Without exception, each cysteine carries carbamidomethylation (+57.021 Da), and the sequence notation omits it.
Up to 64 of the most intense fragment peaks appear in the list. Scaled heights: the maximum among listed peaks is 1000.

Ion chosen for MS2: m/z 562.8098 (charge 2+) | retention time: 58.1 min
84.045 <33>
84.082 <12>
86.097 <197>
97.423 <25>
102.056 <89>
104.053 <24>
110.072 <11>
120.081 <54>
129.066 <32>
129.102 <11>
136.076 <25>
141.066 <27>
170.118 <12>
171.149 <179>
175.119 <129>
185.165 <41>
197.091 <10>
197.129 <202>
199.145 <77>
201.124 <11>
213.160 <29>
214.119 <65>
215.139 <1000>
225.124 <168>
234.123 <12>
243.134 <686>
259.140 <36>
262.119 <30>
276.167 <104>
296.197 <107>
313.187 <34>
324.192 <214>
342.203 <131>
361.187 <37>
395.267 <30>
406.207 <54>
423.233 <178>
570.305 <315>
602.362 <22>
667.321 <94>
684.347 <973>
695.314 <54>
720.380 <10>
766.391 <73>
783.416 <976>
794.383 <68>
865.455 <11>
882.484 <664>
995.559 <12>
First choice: ELVVNFFTR (confident, 99%)
Elemental formula: C53H81N13O14; Precursor mass error: +2.2 ppm; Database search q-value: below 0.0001; Source protein: Polyketide cyclase (GPY51_03975, A0A6L9JJG7); Position in protein: 138-146; Taxon: Photorhabdus laumondii
What each peak is: 175.119 = y1, 276.167 = y2, 423.233 = y3, 570.305 = y4, 684.347 = y5, 783.416 = y6, 882.484 = y7, 243.134 = b2, 342.203 = b3, 259.140 = y2-NH3, 406.207 = y3-NH3, 667.321 = y5-NH3, 766.391 = y6-NH3, 865.455 = y7-NH3, 225.124 = b2-H2O, 324.192 = b3-H2O, 102.056 = a1, 215.139 = a2, 171.149 = int. VV-CO, 185.165 = int. LV-CO, 199.145 = int. VV, 213.160 = int. LV, 214.119 = int. VN, 234.123 = int. NF-CO, 262.119 = int. NF, 313.187 = int. VVN, 361.187 = int. VNF, 84.045 = imm E-H2O, 86.097 = imm L/I, 120.081 = imm F

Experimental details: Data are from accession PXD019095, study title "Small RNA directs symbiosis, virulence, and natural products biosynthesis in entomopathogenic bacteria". This sample is of Photorhabdus laumondii origin. The protease used was trypsin. Spectrometer: Q Exactive.